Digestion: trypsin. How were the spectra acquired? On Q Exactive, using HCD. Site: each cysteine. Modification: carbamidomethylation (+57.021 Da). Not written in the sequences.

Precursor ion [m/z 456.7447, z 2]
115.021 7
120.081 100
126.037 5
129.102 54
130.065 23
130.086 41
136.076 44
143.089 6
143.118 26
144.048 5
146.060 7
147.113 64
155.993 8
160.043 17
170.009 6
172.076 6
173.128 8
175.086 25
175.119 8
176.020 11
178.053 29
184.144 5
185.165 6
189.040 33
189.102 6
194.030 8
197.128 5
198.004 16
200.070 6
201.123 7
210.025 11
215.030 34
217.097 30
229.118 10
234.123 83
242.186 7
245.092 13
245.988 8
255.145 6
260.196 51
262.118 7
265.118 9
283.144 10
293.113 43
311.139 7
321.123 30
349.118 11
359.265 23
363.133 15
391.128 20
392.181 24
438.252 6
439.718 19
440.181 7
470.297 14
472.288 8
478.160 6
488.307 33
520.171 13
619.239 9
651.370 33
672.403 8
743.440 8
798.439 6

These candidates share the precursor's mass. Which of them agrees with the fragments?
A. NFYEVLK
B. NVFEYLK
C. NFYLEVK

Chosen: A (NFYEVLK). How many b and y ions does each candidate match? 7 for A, 3 for B and 5 for C.

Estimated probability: 0.99
Ion assignments: Imm-F = 120.08, y(1)-H2O = 129.10, y(1)-NH3 = 130.09, Imm-Y = 136.08, y(1) = 147.11, int(EV-CO) = 201.12, int(EV) = 229.12, a(2) = 234.12, y(2)-H2O = 242.19, b(2)-NH3 = 245.09, y(2) = 260.20, b(2) = 262.12, int(YE-CO) = 265.12, int(FY-CO) = 283.14, int(YE) = 293.11, int(FY) = 311.14, y(3) = 359.27, int(YEV) = 392.18, int(FYE) = 440.18, y(4)-H2O = 470.30, y(4) = 488.31, y(5) = 651.37, y(6) = 798.44